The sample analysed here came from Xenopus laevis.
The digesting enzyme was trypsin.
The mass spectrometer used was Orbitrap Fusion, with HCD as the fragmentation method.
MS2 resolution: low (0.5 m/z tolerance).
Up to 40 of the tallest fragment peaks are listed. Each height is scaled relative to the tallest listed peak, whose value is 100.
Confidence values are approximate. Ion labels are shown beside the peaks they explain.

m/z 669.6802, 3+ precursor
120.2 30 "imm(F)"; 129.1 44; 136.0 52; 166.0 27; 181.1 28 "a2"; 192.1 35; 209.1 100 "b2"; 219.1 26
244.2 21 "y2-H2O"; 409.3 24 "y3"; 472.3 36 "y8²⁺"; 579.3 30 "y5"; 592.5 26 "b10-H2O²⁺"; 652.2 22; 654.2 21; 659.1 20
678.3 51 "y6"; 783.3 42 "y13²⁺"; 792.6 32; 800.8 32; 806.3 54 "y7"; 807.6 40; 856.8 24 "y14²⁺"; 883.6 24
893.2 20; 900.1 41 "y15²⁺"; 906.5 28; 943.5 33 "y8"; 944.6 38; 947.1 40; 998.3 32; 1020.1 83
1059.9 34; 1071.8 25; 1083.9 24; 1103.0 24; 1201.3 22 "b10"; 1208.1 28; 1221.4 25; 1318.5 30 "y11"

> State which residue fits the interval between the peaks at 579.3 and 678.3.
The interval measures 99.0 and matches valine (V), residue mass 99.1.

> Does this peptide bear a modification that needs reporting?
None.

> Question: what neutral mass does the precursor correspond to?
Take the m/z, subtract 1.00728, multiply what remains by 3, and you get 2006.019 Da.

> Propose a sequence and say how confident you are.
AHSFFVDFLHQVGLFSR
Confidence: high, 99%

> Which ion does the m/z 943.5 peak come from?
m/z 943.5: y8, the last 8 residues (HQVGLFSR), charge 1+.

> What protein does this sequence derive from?
Nuclear pore complex protein Nup133 (XELAEV_18018579mg, A0A974DD84), residues 593 to 609; number of other genes with the same peptide: 1.

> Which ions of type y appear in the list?
y3, y5, y6, y7, y8, y11, y13, y14 and y15.

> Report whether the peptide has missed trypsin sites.
Zero missed sites.